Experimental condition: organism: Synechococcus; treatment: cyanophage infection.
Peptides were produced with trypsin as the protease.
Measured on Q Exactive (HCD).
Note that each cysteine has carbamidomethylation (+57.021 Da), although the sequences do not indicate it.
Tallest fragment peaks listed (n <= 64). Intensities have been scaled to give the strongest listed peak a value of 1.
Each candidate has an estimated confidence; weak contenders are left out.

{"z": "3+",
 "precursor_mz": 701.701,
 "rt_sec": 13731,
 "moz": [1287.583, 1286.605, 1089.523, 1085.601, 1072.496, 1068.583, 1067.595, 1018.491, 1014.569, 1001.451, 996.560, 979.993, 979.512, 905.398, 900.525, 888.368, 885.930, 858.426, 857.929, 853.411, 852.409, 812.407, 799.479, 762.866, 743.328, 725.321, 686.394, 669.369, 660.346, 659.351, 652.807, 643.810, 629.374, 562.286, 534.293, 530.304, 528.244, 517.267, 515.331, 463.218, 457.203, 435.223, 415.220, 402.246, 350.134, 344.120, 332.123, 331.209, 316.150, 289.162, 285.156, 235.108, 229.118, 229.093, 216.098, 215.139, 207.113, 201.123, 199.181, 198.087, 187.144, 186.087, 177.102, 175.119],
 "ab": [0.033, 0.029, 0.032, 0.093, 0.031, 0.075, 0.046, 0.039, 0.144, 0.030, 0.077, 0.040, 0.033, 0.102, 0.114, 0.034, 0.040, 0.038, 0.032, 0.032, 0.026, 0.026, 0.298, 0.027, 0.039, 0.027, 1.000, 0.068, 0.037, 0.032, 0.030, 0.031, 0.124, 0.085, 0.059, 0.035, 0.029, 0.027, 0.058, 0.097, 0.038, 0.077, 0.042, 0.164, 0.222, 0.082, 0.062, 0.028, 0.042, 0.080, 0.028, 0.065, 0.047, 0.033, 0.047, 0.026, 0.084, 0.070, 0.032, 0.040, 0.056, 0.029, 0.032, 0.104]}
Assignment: FSDLVNNDLANTIGNLLNR
Assignment confidence: almost certain, 99%
Mods: none | Elemental formula: C90H147N27O31 | Calculated mass: 2102.0756 Da | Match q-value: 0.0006 | Observed mass: 2102.081 Da | Order not fixed by the main ion series: F1-S2, N6-D8
Ion assignments: 175.119 y1, 186.087 internal AN, 187.144 internal TI-CO, 198.087 internal NT-H2O, 201.123 internal DL-CO, 207.113 a2, 215.139 internal TI, 216.098 internal NT, 229.093 internal NN, 229.118 internal DL, 235.108 b2, 285.156 internal IGN, 289.162 y2, 316.150 internal SDL, 332.123 b3-H2O, 344.120 internal NND, 350.134 b3, 402.246 y3, 415.220 internal SDLV, 435.223 a4, 457.203 internal NNDL, 463.218 b4, 515.331 y4, 534.293 a5, 562.286 b5, 629.374 y5, 669.369 y6-NH3, 686.394 y6, 799.479 y7, 888.368 b8-NH3, 900.525 y8, 905.398 b8, 996.560 y9-H2O, 1001.451 b9-NH3, 1014.569 y9, 1018.491 b9, 1067.595 y10-H2O, 1068.583 y10-NH3, 1072.496 b10-NH3, 1085.601 y10, 1089.523 b10, 1286.605 b12-H2O, 1287.583 b12-NH3